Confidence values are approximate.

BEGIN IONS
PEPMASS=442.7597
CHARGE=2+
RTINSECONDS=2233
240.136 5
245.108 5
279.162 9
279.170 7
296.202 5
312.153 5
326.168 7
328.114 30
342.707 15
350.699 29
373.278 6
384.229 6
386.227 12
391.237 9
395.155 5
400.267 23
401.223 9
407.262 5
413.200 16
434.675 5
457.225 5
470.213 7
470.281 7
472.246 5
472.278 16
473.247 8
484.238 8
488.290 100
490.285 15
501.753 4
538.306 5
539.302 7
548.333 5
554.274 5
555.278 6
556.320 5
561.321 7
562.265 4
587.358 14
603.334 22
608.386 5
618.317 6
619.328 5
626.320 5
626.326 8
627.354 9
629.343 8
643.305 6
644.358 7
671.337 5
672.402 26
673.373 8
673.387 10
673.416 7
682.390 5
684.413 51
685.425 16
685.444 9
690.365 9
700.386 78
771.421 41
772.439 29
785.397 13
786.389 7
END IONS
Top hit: IAPDDLIK, probability 0.95
Chemical formula: C40H69N9O13
Calculated mass: 883.5015 Da
Mass error: +3.8 ppm
Matched intensity: 25%
Protein match: Cys-tRNA(Pro)/Cys-tRNA(Cys) deacylase (ybaK, A0AAX2R3B8)
Protein positions: 142-149
Organism: Phocaeicola dorei
Assigned peaks:
373.278,y3
603.334,y5
700.386,y6
350.699,y6²⁺
771.421,y7
328.114,PDD internal
457.225,DDLI internal

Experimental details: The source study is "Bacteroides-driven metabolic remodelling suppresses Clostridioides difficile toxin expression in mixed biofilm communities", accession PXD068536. This one is from Phocaeicola dorei CL02T00C15. Experimental condition: strain: CL02T00C15; medium: SAB+ broth. The protein sample was treated with trypsin for digestion. Note that the instrument was timsTOF Pro.